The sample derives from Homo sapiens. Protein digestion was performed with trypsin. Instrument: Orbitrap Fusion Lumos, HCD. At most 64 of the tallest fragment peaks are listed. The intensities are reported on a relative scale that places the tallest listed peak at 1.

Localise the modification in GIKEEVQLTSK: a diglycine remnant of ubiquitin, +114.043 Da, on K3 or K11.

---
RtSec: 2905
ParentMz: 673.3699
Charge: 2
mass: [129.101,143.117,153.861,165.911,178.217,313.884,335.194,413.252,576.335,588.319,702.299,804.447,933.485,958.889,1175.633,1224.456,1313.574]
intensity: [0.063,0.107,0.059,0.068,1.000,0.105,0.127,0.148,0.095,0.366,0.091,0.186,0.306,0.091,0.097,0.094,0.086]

The signal assigned to b3 at 413.252, y7 at 804.447 and y8 at 933.485 is compatible with K3 and not with K11. It sits on K3: GIK[GG]EEVQLTSK.

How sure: very strong
Identified fragments:
ion	m/z
y1-H2O	129.101
a2	143.117
y3	335.194
b3	413.252
y5	576.335
y9²⁺	588.319
y7	804.447
y8	933.485
y9	1175.633